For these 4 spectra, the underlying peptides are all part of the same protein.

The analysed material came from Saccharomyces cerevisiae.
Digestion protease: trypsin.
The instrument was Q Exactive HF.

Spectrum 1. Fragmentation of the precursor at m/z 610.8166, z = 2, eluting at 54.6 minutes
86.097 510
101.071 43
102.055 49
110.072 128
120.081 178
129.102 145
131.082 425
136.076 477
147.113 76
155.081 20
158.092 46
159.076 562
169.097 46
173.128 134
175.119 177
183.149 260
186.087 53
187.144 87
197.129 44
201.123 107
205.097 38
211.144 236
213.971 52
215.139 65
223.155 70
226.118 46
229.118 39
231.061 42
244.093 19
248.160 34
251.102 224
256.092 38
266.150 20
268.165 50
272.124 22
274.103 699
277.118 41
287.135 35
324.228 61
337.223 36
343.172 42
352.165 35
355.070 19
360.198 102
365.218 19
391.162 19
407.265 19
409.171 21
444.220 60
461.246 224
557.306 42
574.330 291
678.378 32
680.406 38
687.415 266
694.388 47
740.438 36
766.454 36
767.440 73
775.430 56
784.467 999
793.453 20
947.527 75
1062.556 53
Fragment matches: y1 at 175.119, y3 at 360.198, y4 at 461.246, y5 at 574.330, y6 at 687.415, y7 at 784.467, y8 at 947.527, y9 at 1062.556, b2 at 159.076, b3 at 274.103, y1-17 at 158.092, y3-17 at 343.172, y4-17 at 444.220, y5-17 at 557.306, y7-18 at 766.454, y7-17 at 767.440, b3-18 at 256.092, a2 at 131.082, PL-28 internal at 183.149, GQ internal at 186.087, LT-28 internal at 187.144, LT-18 internal at 197.129, PL internal at 211.144, LT internal at 215.139, TGQ internal at 287.135, PLL internal at 324.228, immonium L/I at 86.097, immonium Q at 101.071, immonium Y at 136.076
Match: SADYPLLTGQR, 0.99

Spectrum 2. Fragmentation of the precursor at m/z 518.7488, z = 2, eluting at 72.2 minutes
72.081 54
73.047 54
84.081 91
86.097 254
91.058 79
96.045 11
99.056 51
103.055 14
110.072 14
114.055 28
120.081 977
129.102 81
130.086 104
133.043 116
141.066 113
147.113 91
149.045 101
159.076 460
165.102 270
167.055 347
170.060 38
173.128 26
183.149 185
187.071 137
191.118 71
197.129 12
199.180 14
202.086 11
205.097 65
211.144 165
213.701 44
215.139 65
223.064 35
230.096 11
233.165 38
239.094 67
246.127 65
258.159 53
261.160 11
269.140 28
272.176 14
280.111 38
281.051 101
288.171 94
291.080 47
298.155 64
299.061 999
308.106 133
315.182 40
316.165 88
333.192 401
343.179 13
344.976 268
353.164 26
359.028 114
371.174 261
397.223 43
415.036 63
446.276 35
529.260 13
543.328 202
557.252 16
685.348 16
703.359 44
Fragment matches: y1 at 147.113, y2 at 333.192, y3 at 446.276, y4 at 543.328, y5 at 703.359, b2 at 187.071, y1-18 at 129.102, y1-17 at 130.086, y2-18 at 315.182, y2-17 at 316.165, a2 at 159.076, C(+57.02)PI internal at 371.174, PIW internal at 397.223, C(+57.02)PIW internal at 557.252, immonium K-17 at 84.081, immonium L/I at 86.097, immonium F at 120.081, immonium C(cam) at 133.043
Match: DAFC(+57.02)PIWK, 0.99

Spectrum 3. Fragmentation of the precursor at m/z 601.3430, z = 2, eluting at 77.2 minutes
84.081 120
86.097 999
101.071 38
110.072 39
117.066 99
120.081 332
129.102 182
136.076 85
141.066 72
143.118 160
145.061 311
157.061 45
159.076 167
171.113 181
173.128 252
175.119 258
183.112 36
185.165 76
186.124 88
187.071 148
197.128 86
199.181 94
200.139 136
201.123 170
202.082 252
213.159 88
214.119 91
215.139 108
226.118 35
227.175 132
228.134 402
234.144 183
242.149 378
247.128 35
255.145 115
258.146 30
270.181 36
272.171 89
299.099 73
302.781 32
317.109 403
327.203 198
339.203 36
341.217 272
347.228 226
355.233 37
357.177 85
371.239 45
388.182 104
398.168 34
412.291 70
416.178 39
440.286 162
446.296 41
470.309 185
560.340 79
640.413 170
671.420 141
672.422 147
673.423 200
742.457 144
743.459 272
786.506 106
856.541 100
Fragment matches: y2 at 234.144, y3 at 347.228, y4 at 446.296, y5 at 560.340, y6 at 673.423, y7 at 786.506, b2 at 145.061, b3 at 202.082, b4 at 317.109, b5 at 416.178, y1-18 at 129.102, b4-18 at 299.099, b5-18 at 398.168, a2 at 117.066, a5 at 388.182, LNV internal at 327.203, LLN internal at 341.217, VLLN internal at 440.286, immonium K-17 at 84.081, immonium L/I at 86.097
Match: SGGDVLLNVLSK, 0.99

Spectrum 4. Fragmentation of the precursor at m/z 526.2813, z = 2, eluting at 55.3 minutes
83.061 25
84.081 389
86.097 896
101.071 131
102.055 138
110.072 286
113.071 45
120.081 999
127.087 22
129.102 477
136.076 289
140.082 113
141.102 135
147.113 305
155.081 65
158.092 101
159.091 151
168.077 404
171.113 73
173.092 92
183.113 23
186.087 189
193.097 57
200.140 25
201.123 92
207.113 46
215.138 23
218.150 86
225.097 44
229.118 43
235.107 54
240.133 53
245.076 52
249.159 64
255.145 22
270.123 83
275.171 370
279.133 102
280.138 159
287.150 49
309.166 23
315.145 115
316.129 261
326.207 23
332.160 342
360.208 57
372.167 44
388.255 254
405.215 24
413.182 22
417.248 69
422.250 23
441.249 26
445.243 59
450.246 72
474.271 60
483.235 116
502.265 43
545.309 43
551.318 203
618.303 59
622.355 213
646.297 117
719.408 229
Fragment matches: y1 at 147.113, y2 at 218.150, y3 at 275.171, y4 at 388.255, y5 at 551.318, y6 at 622.355, y7 at 719.408, y7^2 at 360.208, b2 at 186.087, y1-18 at 129.102, y2-18 at 200.140, y2-17 at 201.123, b2-18 at 168.077, b3-18 at 315.145, b3-17 at 316.129, b4-17 at 413.182, b5-18 at 483.235, b6-18 at 646.297, a1 at 101.071, a2 at 158.092, LG internal at 171.113, AY-28 internal at 207.113, AY internal at 235.107, PAY internal at 332.160, AYLG internal at 405.215, PAYL internal at 445.243, PAYLG internal at 502.265, immonium K-17 at 84.081, immonium L/I at 86.097, immonium F at 120.081, immonium Y at 136.076
Match: QGFPAYLGAK, 0.99

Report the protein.
V-type proton ATPase catalytic subunit A (VMA1, P17255).

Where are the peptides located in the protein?
SADYPLLTGQR (229-239), SGGDVLLNVLSK (669-680), QGFPAYLGAK (833-842), DAFCPIWK (990-997).

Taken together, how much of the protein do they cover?
Together they cover 41 out of 1071 residues (4%).